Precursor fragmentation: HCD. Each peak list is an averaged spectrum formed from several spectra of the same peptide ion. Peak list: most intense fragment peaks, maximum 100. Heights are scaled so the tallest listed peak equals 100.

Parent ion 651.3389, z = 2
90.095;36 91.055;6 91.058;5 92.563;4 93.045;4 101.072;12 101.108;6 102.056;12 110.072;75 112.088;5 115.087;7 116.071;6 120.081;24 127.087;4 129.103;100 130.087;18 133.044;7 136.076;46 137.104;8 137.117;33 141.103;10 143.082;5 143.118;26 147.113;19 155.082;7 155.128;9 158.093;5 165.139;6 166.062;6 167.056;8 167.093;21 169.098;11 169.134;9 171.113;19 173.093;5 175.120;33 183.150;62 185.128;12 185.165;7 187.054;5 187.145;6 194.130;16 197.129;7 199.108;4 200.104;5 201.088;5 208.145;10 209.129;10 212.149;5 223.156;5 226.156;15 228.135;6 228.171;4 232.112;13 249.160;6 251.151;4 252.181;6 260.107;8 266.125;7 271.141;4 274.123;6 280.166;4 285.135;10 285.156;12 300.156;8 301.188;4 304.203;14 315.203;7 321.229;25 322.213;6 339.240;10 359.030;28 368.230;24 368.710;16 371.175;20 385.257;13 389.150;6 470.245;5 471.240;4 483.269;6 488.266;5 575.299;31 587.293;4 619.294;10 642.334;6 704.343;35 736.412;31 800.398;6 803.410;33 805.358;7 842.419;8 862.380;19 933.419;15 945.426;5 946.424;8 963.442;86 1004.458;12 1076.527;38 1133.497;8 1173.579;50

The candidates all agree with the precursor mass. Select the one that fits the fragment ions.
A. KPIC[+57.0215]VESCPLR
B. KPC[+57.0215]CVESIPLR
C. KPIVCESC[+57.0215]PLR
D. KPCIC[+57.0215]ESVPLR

Pick A, KPIC[+57.0215]VESCPLR.

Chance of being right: 0.99
Peak labels: y1 = 175.12 | y3 = 385.26 | y4 = 488.27 | y5 = 575.30 | y6 = 704.34 | y7 = 803.41 | y8 = 963.44 | y9 = 1076.53 | y10 = 1173.58 | y10++ = 587.29 | b2 = 226.16 | b3 = 339.24 | y1-NH3 = 158.09 | y3-NH3 = 368.23 | y4-NH3 = 471.24 | y8-H2O = 945.43 | y8-NH3 = 946.42 | b2-H2O = 208.15 | b2-NH3 = 209.13 | b3-H2O = 321.23 | b3-NH3 = 322.21 | a1 = 101.11 | prec-H2O++ = 642.33 | int. PIC[+57.0215] = 371.18 | int. C[+57.0215]VE = 389.15 | int. PIC[+57.0215]V = 470.25 | imm. E = 102.06 | imm. R-NH3 = 112.09 | imm. C(cam) = 133.04